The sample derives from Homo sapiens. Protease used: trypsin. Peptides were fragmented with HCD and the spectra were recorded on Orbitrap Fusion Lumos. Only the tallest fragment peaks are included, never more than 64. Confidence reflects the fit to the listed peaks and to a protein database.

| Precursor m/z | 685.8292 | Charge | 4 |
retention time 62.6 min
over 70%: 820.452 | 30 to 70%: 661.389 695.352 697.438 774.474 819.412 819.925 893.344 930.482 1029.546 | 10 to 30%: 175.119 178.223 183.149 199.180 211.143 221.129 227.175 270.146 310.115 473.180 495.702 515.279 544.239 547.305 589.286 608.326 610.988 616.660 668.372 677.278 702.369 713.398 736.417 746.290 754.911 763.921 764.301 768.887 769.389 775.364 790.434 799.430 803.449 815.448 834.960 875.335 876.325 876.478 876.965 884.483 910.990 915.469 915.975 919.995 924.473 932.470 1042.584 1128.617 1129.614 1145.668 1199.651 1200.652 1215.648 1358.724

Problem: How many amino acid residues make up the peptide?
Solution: A total of 23 residues.

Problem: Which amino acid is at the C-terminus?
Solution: Residue: arginine (R).

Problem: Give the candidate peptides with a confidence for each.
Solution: DGHYGFSEPLTFC(+71.04)SVVDLINHYR
How sure: good, 90%

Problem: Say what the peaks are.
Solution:
y1 175.119
y4 589.286
y5 702.369
y6 815.448
y7 930.482
y8 1029.546
y8^2+ 515.279
y9 1128.617
y10 1215.648
y10^2+ 608.326
y11^2+ 695.352
y12^2+ 768.887
y13^2+ 819.412
y15^2+ 924.473
y15^3+ 616.660
b3 310.115
b4 473.180
b7 764.301
b8 893.344
b9^2+ 495.702
y15-H2O^2+ 915.469
y15-NH3^2+ 915.975
b7-H2O 746.290
b8-H2O 875.335
internal-PL-CO 183.149
internal-LI-CO 199.180
internal-PL 211.143
internal-LI 227.175
y12^2+ M+1 769.389
y9 M+1 1129.614

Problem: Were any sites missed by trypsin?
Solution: It has none.

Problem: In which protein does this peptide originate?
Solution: Phosphatidylinositol 3-kinase regulatory subunit beta (PIK3R2, O00459), residues 384 to 406.

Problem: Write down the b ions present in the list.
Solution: b3, b4, b7, b8 and b9.